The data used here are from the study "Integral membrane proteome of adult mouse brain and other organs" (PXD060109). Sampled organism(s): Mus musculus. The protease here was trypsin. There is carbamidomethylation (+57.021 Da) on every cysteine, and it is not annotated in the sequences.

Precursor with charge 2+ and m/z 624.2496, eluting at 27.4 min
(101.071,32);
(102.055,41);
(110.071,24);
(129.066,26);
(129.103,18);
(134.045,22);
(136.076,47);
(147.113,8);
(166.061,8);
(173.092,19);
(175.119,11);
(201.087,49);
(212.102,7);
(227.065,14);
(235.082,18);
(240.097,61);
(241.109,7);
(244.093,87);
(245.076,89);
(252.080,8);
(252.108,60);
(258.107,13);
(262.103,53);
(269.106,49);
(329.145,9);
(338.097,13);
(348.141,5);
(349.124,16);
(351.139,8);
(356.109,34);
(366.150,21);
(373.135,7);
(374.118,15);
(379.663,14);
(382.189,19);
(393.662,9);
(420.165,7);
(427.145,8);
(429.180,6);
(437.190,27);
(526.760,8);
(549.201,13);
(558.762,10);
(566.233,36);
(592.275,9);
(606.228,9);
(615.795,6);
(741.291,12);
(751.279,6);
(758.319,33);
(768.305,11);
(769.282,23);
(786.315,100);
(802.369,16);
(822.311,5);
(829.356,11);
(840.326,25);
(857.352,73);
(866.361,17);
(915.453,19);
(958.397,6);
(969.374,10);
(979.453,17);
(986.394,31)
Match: NHNAEGYAEQD, probability 0.99
Modified residues: none; Formula: C50H70N16O22; Monoisotopic mass: 1246.4851 Da; Mass error: -0.3 ppm; Explained intensity: 75%; Bond coverage: 8 of 10; Peptide ends: one end was not made by the enzyme; Residues the ladder does not order: N1-H2, G6-Y7
Annotated peaks:
(101.071,32) (Imm-Q);
(102.055,41) (Imm-E);
(110.071,24) (Imm-H);
(129.066,26) (?);
(129.103,18) (?);
(134.045,22) (y1);
(136.076,47) (Imm-Y);
(147.113,8) (?);
(166.061,8) (?);
(173.092,19) (internal-AE-CO);
(175.119,11) (?);
(201.087,49) (internal-AE);
(212.102,7) (?);
(227.065,14) (?);
(235.082,18) (b2-NH3);
(240.097,61) (internal-EQ-H2O);
(241.109,7) (?);
(244.093,87) (y2-H2O);
(245.076,89) (y2-NH3);
(252.080,8) (?);
(252.108,60) (b2);
(258.107,13) (internal-EQ);
(262.103,53) (y2);
(269.106,49) (?);
(329.145,9) (internal-AEQ);
(338.097,13) (?);
(348.141,5) (b3-H2O);
(349.124,16) (b3-NH3);
(351.139,8) (?);
(356.109,34) (?);
(366.150,21) (b3);
(373.135,7) (y3-H2O);
(374.118,15) (y3-NH3);
(379.663,14) (?);
(382.189,19) (?);
(393.662,9) (b7²⁺);
(420.165,7) (b4-NH3);
(427.145,8) (?);
(429.180,6) (b8²⁺);
(437.190,27) (b4);
(526.760,8) (?);
(549.201,13) (b5-NH3);
(558.762,10) (?);
(566.233,36) (b5);
(592.275,9) (?);
(606.228,9) (b6-NH3);
(615.795,6) (?);
(741.291,12) (?);
(751.279,6) (?);
(758.319,33) (a7);
(768.305,11) (b7-H2O);
(769.282,23) (b7-NH3);
(786.315,100) (b7);
(802.369,16) (?);
(822.311,5) (?);
(829.356,11) (a8);
(840.326,25) (b8-NH3);
(857.352,73) (b8);
(866.361,17) (?);
(915.453,19) (?);
(958.397,6) (a9);
(969.374,10) (b9-NH3);
(979.453,17) (?);
(986.394,31) (b9)